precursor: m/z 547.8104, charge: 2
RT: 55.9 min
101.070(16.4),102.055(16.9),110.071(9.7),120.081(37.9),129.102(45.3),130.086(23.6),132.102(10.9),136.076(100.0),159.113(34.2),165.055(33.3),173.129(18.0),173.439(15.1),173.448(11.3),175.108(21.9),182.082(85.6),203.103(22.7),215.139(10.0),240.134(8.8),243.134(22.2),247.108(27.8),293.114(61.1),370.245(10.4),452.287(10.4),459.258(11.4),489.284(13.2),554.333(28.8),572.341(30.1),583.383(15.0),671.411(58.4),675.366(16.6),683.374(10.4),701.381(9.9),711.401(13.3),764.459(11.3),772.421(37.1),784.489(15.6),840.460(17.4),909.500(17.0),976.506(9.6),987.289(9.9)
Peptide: TTQKLVLEY
Probability correct: 99%
Runners-up: none close
Formula: C50H83N11O16 | Calculated monoisotopic mass: 1093.6019 Da | Precursor error: +3.9 ppm | Backbone bonds with an ion: 7 of 8 | Organism: Homo sapiens | Precursor neutral mass: 1093.606 Da | Stretches of unproven order: none
Explained peaks:
* 101.070 = immonium Q
* 102.055 = immonium E
* 136.076 = immonium Y
* 175.108 = a2
* 182.082 = y1
* 203.103 = b2
* 215.139 = internal LE-28
* 243.134 = internal LE
* 293.114 = y2-18
* 370.245 = internal QKL
* 459.258 = b4
* 554.333 = b5-18
* 572.341 = b5
* 671.411 = b6
* 764.459 = y6
* 784.489 = b7

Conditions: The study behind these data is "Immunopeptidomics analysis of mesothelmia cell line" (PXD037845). Derived from Homo sapiens. Cryomilled cells lysed in IGEPAL buffer; HLA-I complexes captured with W6/32 antibody, eluted with 10% acetic acid, RP-HPLC fractionated into 48 fractions concatenated to 10; nanoLC C18 Orbitrap Fusion DDA, HCD, no enzyme. Take into account that no protease digestion was applied to these peptides. Which instrument? Orbitrap Fusion.